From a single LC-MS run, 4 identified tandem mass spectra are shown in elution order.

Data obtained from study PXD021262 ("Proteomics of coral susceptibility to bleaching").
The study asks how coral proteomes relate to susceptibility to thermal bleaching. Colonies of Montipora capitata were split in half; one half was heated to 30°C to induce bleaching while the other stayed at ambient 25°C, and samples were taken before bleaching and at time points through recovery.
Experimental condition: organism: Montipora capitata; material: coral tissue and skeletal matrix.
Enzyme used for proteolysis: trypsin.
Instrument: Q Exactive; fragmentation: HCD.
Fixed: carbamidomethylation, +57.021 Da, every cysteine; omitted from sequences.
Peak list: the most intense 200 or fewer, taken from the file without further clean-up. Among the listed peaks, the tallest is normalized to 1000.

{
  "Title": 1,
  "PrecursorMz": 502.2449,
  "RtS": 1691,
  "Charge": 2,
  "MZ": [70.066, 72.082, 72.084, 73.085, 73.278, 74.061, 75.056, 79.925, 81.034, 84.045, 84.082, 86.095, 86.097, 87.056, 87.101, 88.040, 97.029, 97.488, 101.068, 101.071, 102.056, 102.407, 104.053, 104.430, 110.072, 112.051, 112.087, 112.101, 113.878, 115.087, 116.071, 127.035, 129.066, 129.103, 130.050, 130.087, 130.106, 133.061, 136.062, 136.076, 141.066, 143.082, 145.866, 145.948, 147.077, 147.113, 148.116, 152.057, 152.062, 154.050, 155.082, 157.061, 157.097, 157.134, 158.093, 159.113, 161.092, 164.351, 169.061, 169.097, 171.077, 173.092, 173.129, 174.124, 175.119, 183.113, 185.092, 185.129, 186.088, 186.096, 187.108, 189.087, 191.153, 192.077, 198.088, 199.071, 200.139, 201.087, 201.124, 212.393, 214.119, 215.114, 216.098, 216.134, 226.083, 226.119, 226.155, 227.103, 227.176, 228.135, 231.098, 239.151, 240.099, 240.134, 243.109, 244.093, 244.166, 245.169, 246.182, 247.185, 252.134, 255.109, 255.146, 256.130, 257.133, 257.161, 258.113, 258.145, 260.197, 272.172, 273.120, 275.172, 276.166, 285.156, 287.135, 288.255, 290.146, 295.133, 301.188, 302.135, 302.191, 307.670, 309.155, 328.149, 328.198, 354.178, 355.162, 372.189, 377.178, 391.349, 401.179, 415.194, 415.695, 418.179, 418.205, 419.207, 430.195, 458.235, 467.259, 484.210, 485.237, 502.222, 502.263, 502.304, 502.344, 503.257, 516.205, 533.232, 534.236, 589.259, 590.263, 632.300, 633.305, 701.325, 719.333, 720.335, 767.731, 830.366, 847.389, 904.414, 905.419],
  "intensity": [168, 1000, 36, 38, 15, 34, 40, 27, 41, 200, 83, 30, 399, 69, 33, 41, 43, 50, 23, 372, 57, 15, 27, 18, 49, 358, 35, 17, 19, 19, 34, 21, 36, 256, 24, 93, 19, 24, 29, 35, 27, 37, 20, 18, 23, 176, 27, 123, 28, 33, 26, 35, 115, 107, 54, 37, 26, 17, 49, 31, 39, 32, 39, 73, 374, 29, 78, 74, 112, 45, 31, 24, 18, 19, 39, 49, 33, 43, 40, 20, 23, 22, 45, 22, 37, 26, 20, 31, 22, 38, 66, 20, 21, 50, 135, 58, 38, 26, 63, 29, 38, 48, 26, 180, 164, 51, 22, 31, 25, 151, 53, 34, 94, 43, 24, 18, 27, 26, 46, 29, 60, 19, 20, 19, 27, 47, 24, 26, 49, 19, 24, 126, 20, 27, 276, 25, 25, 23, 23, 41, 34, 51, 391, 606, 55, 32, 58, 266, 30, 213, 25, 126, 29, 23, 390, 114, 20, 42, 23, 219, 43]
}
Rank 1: VGQSVDQDR [0.99]
PTMs: none
Molecular formula: C39H66N14O17
Mass error: +2.2 ppm
Neutral mass: 1002.475 Da
Residues whose order the peaks leave open: none
Assigned peaks:
mz,ion
72.082,V immonium
73.085,V immonium iso1
84.045,Q-NH3 immonium
88.040,D immonium
101.071,Q immonium
112.087,R-NH3 immonium
129.103,a2
130.106,a2 iso1
157.097,b2
158.093,y1-NH3
175.119,y1
257.161,a3
258.113,y4-H2O++
273.120,y2-NH3
285.156,b3
290.146,y2
302.135,internal SVD
354.178,b4-H2O
355.162,b4-NH3
372.189,b4
401.179,y3-NH3
415.194,y7-H2O++
415.695,y7-H2O++ iso1
418.205,y3
419.207,y3 iso1
430.195,internal QSVD
516.205,y4-NH3
533.232,y4
534.236,y4 iso1
632.300,y5
633.305,y5 iso1
701.325,y6-H2O
719.333,y6
720.335,y6 iso1
830.366,y7-NH3
847.389,y7
904.414,y8
905.419,y8 iso1

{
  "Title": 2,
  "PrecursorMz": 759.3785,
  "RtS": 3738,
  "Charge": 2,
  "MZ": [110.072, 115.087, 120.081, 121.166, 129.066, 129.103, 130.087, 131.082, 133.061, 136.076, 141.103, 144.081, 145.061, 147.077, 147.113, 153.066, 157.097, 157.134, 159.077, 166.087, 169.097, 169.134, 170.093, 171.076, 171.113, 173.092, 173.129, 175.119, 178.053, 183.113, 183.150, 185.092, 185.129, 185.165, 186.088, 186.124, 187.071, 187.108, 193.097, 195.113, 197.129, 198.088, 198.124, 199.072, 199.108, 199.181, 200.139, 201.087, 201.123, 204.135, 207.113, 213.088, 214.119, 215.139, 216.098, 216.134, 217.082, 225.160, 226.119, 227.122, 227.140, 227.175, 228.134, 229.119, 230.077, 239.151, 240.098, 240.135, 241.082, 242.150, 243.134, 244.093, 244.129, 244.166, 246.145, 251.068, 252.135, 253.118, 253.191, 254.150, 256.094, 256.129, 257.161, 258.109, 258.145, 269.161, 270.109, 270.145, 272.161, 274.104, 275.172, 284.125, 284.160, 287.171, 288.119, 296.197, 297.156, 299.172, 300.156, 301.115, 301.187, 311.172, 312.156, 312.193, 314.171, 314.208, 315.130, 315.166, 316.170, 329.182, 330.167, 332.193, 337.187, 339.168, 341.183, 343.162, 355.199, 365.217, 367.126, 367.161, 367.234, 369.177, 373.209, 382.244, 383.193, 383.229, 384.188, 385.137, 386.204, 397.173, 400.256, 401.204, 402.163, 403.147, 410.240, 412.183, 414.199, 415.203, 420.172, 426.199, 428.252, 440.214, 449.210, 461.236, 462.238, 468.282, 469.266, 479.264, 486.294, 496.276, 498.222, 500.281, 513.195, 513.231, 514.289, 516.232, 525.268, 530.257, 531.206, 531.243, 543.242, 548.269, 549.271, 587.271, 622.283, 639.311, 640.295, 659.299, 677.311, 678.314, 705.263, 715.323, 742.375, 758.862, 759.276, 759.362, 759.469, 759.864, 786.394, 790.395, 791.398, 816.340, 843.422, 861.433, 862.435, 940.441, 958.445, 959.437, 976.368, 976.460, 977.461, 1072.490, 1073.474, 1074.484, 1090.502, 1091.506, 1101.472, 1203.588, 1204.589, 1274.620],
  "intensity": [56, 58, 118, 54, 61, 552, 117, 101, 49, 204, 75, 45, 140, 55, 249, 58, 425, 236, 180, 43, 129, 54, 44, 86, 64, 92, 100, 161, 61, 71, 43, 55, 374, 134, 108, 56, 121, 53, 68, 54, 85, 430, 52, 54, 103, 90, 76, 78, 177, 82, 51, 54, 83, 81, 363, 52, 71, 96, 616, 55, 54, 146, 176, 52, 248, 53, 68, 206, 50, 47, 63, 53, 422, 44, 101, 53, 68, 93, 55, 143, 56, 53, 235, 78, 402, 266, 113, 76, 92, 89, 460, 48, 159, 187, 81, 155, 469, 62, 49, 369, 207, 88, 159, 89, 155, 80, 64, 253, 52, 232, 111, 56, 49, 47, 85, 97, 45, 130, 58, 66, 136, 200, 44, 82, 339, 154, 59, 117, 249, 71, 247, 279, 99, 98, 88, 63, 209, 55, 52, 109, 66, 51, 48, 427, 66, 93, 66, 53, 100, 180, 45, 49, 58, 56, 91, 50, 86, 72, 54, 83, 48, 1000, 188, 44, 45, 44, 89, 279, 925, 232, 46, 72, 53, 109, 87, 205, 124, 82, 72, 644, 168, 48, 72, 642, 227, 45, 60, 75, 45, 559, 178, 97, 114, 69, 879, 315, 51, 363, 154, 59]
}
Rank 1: VGSALNDAIESGEQK [0.99]
PTMs: none
Molecular formula: C62H104N18O26
Mass error: +3.6 ppm
Neutral mass: 1516.742 Da
Residues whose order the peaks leave open: V1-G2, G12-E13
Assigned peaks:
mz,ion
129.103,a2
130.087,y1-NH3
131.082,internal SA-CO
145.061,internal GS
147.113,y1
157.097,b2
157.134,internal AL-CO
159.077,internal SA
185.129,internal AL
187.071,internal DA
198.088,internal GSA-H2O
199.072,internal ES-H2O
200.139,internal LN-CO
215.139,internal IE-CO
216.098,internal GSA
216.134,a3
217.082,internal ES
226.119,b3-H2O
227.122,b3-H2O iso1
228.134,internal LN
230.077,internal ND
240.098,internal EQ-H2O
243.134,internal IE
244.129,b3
254.150,internal SAL-H2O
256.094,internal ESG-H2O
257.161,y2-H2O
258.109,internal EQ
258.145,y2-NH3
272.161,internal SAL
274.104,internal ESG
275.172,y2
287.171,a4
297.156,b4-H2O
299.172,internal ALN
300.156,internal DAI
301.115,internal NDA
312.156,internal IES-H2O
314.171,internal AIE
315.130,internal GEQ
315.166,b4
316.170,b4 iso1
329.182,internal GSAL
330.167,internal IES
343.162,internal LND
386.204,y3-H2O
400.256,a5
401.204,internal AIES
402.163,internal SGEQ
403.147,internal ESGE
410.240,b5-H2O
414.199,internal ALND
415.203,internal ALND iso1
428.252,b5
461.236,y4
462.238,y4 iso1
525.268,b6-NH3
530.257,y5-H2O
531.243,y5-NH3
548.269,y5
549.271,y5 iso1
639.311,b7-H2O
640.295,b7-NH3
659.299,y6-H2O
677.311,y6
678.314,y6 iso1
790.395,y7
791.398,y7 iso1
843.422,y8-H2O
861.433,y8
862.435,y8 iso1
958.445,y9-H2O
959.437,y9-NH3
976.460,y9
977.461,y9 iso1
1072.490,y10-H2O
1073.474,y10-NH3
1074.484,y10-NH3 iso1
1090.502,y10
1091.506,y10 iso1
1203.588,y11
1204.589,y11 iso1
1274.620,y12

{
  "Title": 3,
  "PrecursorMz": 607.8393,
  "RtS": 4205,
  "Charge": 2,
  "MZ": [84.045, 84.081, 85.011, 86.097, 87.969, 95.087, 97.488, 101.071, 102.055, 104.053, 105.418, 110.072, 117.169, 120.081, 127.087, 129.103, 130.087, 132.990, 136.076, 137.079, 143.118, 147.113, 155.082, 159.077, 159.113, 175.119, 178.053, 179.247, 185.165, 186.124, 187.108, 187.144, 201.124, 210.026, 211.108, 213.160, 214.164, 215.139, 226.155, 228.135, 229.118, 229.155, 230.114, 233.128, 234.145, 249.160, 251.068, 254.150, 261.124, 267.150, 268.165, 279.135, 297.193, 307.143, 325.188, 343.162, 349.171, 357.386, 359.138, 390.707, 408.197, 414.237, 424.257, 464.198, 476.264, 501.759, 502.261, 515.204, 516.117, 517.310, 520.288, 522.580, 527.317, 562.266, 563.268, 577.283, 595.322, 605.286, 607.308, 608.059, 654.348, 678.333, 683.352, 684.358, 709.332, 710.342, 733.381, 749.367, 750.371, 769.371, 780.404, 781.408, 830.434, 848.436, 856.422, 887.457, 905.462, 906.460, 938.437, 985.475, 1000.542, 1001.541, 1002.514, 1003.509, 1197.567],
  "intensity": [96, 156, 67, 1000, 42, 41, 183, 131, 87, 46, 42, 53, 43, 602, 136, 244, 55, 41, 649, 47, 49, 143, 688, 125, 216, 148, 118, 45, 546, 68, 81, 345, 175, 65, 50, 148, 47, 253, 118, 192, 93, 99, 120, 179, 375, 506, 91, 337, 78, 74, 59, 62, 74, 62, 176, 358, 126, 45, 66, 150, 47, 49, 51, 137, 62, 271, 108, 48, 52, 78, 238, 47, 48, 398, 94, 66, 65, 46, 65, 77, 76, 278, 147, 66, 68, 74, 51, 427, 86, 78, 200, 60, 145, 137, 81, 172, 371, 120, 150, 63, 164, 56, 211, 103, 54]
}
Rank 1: VLPGVATLDDSK [0.99]
PTMs: none
Molecular formula: C53H91N13O19
Mass error: +7.1 ppm
Neutral mass: 1213.664 Da
Residues whose order the peaks leave open: V1-L2
Assigned peaks:
mz,ion
84.081,K-NH3 immonium
86.097,L/I immonium
129.103,y1-H2O
130.087,y1-NH3
147.113,y1
185.165,a2
213.160,b2
214.164,b2 iso1
228.135,internal GVA
234.145,y2
254.150,internal PGV
268.165,internal LPG
325.188,internal PGVA
349.171,y3
464.198,y4
501.759,y10++
502.261,y10++ iso1
577.283,y5
678.333,y6
749.367,y7
750.371,y7 iso1
830.434,y8-H2O
848.436,y8
905.462,y9
906.460,y9 iso1
985.475,y10-NH3
1002.514,y10
1003.509,y10 iso1

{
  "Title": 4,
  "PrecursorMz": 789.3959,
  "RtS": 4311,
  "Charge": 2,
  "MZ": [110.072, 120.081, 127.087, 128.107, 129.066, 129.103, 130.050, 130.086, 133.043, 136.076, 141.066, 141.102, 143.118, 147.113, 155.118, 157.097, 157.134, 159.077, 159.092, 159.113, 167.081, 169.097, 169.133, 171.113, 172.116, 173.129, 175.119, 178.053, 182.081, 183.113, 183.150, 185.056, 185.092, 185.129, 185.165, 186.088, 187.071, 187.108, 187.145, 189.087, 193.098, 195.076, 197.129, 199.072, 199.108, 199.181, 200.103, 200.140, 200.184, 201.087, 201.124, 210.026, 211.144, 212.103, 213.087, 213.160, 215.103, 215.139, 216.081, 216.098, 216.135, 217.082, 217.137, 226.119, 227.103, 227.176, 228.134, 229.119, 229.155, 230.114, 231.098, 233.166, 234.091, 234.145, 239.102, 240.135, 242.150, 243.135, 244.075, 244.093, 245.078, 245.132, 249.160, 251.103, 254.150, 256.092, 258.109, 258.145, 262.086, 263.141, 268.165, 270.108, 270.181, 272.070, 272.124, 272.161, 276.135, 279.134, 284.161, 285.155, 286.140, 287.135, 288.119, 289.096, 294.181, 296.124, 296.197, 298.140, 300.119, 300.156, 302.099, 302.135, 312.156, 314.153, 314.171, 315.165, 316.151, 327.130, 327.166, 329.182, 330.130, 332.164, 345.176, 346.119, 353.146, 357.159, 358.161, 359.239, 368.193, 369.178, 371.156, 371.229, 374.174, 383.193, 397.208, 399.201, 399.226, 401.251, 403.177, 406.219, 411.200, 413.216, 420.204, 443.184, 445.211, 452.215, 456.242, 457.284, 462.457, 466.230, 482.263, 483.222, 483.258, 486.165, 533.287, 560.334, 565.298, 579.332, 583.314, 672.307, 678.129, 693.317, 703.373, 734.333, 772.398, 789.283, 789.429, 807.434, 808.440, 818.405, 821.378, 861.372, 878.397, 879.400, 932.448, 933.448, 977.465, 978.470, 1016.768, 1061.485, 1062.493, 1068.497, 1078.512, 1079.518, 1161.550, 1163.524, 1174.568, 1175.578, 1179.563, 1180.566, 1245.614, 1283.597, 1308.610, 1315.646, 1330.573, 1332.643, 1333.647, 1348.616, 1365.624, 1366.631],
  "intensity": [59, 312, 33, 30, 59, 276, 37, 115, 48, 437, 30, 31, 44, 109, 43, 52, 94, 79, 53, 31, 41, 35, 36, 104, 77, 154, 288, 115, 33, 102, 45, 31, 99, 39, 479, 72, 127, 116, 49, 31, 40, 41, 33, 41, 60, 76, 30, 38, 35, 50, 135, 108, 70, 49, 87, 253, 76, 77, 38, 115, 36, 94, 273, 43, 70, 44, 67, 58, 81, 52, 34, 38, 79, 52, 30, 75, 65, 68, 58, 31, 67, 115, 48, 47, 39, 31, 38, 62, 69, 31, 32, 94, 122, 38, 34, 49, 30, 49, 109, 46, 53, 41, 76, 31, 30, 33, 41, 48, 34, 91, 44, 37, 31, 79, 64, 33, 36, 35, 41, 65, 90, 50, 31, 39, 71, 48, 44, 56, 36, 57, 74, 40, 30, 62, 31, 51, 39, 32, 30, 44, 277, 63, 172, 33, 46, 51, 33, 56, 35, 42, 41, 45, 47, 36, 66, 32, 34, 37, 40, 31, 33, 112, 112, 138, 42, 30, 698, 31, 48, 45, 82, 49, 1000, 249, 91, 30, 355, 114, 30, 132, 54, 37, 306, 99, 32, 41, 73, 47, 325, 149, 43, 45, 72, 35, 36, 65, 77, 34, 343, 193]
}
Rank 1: VLGETTVGQCIGGMR [0.99]
PTMs: only the fixed ones
Molecular formula: C64H112N20O22S2
Mass error: +4.5 ppm
Neutral mass: 1576.777 Da
Residues whose order the peaks leave open: V1-L2, G12-M14
Assigned peaks:
mz,ion
133.043,C(cam) immonium
175.119,y1
185.165,a2
213.160,b2
228.134,internal IGG
240.135,internal TVG-H2O
258.145,internal TVG
270.108,internal GET-H2O
270.181,b3
285.155,internal VGQ
288.119,internal GET
300.156,internal LGE
346.119,internal GQC
371.229,a4
399.226,b4
403.177,y4-NH3
420.204,y4
482.263,b5-H2O
533.287,y5
583.314,b6-H2O
693.317,y6
821.378,y7
861.372,y8-NH3
878.397,y8
879.400,y8 iso1
977.465,y9
978.470,y9 iso1
1061.485,y10-NH3
1062.493,y10-NH3 iso1
1078.512,y10
1079.518,y10 iso1
1161.550,y11-H2O
1179.563,y11
1180.566,y11 iso1
1308.610,y12
1365.624,y13
1366.631,y13 iso1